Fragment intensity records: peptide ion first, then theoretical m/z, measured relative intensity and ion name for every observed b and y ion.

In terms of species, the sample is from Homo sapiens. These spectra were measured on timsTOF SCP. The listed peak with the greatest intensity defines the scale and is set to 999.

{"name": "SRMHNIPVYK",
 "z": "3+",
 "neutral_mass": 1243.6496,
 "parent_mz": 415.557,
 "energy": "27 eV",
 "mass": [253.6523,256.6235,310.1761,313.6450,370.1870,375.1809,468.2476,506.2973,512.2398,626.2827,739.3668],
 "height": [999,619,708,839,535,696,518,500,701,518,505],
 "assignment": ["y4++","b4++","y2","b5++","b6++","b3","b8++","y4","b4","b5","b6"]}

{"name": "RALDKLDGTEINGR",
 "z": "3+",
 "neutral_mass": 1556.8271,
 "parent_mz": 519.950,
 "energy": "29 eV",
 "mass": [228.1455,292.6794,341.2296,345.1825,346.1833,349.2214,373.6932,406.7349,435.2456,456.2565,459.2674,485.7694,550.2908,551.7962,584.3515,588.3100,606.8328,609.3097,689.3577,692.3650,697.4355,701.3702,746.3792,812.4625,861.4061,869.4839,974.4902,1099.5742],
 "height": [229,182,226,293,162,999,190,792,330,298,391,330,440,295,379,699,337,236,231,128,84,310,327,47,438,258,177,175],
 "assignment": ["b2","b5++","b3","y6++","y3","b6++","y7++","b7++","b8++","b4","y4","b9++","b10++","y10++","b5","y5","b11++","y11++","y6","b13++","b6","y13++","y7","b7","y8","b8","y9","b10"]}

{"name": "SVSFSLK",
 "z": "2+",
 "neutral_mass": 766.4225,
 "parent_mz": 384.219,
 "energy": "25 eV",
 "mass": [274.1397,347.2289,494.2973,581.3293,680.3978],
 "height": [375,695,391,999,299],
 "assignment": ["b3","y3","y4","y5","y6"]}

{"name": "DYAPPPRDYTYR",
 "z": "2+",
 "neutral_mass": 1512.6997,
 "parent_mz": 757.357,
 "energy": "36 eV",
 "mass": [439.2299,602.2933,717.3203,912.4210,1067.5269],
 "height": [926,445,999,718,627],
 "assignment": ["y3","y4","y5","b8","y8"]}

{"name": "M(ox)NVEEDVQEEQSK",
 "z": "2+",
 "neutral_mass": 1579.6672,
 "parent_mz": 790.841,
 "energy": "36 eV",
 "mass": [262.0856,361.1540,362.2034,490.1966,491.2460,619.2392,620.2886,734.2662,748.3472,833.3345,847.4156,962.4425,1090.4358,1091.4851,1220.5277],
 "height": [449,999,589,681,875,426,867,643,542,256,558,596,403,511,581],
 "assignment": ["b2","b3","y3","b4","y4","b5","y5","b6","y6","b7","y7","y8","b9","y9","y10"]}